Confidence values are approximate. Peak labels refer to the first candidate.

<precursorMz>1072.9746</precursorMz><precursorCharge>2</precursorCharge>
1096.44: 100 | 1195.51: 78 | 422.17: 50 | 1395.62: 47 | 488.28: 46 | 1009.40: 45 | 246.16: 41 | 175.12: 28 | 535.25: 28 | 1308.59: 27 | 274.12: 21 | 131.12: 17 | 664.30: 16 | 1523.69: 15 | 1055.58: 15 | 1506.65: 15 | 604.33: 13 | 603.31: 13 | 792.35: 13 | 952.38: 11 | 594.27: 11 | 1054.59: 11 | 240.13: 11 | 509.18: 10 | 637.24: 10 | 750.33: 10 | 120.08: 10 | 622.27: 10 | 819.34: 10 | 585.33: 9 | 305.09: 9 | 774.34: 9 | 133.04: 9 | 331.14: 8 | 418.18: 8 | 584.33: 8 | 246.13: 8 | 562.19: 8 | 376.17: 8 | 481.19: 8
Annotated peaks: F immonium at 120.08, C(cam) immonium at 133.04, a2 at 246.13, b2 at 274.12, int C(cam)GS at 305.09, b3 at 331.14, y3 at 422.17, y4 at 535.25, a6 at 594.27, b6 at 622.27, y5 at 664.30, b7 at 750.33, y6-H2O at 774.34, y6 at 792.35, b8-H2O at 819.34, y7 at 952.38, y8 at 1009.40, y9 at 1096.44, y10 at 1195.51, y11 at 1308.59, y12 at 1395.62, y13-NH3 at 1506.65, y13 at 1523.69
Putative IDs: {"LC(cam)GSGFQSIVSGC(cam)QEIC(cam)S(fo)K": "90%"}
Modified residues: carbamidomethylation on C2, carbamidomethylation on C13, carbamidomethylation on C17 and formylation on S18
Chemical formula: C87H141N25O32S3
Monoisotopic mass: 2143.9337 Da
Precursor mass error: +0.5 ppm
Cleavages seen: 13 of 18
Species: Mus musculus
Precursor neutral mass: 2143.935 Da

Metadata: Species of origin: Mus musculus. Sample conditions: genotype: wild type; material: heart; extract: integral membrane fraction (carbonate-extracted); time: adult. The protease used was trypsin.